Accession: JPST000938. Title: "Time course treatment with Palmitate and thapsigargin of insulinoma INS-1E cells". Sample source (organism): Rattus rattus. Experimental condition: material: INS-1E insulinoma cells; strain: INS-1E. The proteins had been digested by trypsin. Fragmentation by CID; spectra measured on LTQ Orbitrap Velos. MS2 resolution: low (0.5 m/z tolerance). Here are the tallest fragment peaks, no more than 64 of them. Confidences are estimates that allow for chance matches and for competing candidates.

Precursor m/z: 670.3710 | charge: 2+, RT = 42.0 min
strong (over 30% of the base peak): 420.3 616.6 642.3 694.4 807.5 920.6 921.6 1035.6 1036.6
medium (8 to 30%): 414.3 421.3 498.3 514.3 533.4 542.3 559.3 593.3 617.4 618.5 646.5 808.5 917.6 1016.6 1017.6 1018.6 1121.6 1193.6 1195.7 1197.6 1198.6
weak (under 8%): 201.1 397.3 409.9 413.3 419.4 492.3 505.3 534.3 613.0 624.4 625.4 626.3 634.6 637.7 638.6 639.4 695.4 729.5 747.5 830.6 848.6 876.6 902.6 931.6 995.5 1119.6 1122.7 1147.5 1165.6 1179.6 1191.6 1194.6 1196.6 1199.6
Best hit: (itraq8)-DLLTTTSER 99%
Formula: C49[13C]7H98N15[15N]O21; Calculated mass: 1338.7298 Da; Precursor mass error: -1.7 ppm; Bond coverage: 6 of 8; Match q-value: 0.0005; Measured neutral mass: 1338.727 Da; Order not shown by the fragments: T6-E8
Peak annotations: 420.3 b1, 421.3 b1 isotope, 492.3 y4, 505.3 a2, 533.4 b2, 534.3 b2 isotope, 593.3 y5, 646.5 b3, 694.4 y6, 695.4 y6 isotope, 729.5 b4-H2O, 747.5 b4, 807.5 y7, 808.5 y7 isotope, 830.6 b5-H2O, 848.6 b5, 902.6 y8-H2O, 920.6 y8, 921.6 y8 isotope, 931.6 b6-H2O, 1018.6 b7-H2O, 1165.6 b8